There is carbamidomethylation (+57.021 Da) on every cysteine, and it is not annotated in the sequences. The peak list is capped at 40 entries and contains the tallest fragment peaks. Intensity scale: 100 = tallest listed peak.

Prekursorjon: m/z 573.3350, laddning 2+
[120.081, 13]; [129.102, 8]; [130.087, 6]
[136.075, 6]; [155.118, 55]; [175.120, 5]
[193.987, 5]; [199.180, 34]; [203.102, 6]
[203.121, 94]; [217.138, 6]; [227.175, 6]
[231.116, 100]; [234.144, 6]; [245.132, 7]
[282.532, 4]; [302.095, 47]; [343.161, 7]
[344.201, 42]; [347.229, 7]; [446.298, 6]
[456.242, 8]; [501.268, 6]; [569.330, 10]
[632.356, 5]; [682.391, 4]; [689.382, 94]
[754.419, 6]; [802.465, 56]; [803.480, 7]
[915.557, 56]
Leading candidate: VMLIGGEVLSK
Probability: 99%
PTMs: none
Molecular formula: C51H92N12O15S
Calculated monoisotopic mass: 1144.6526 Da
Error: +2.5 ppm
Bond coverage: 7 of 10
Neutral mass: 1144.655 Da
Identified fragments: 231.116: b2, 689.382: y7, 203.121: a2, 802.465: y8, 915.557: y9, 344.201: b3, 199.180: int LI-28, 129.102: y1-18, 347.229: y3, 245.132: int ML, 343.161: int GGEV, 446.298: y4, 217.138: int ML-28, 234.144: y2, 130.087: y1-17, 227.175: int LI, 632.356: y6

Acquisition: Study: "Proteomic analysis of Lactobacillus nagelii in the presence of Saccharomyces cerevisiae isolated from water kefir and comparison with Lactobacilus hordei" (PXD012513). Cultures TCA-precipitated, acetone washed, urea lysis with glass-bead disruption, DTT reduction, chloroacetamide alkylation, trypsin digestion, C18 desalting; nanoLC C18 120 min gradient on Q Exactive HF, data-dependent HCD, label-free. Sample details: organism: Liquorilactobacillus hordei; strain: TMW 1.1822; material: whole culture cells; treatment: none (single culture); time: 10 hour; medium: water kefir medium. Digestion protease: trypsin. Spectra were acquired by HCD fragmentation; the instrument was Q Exactive HF.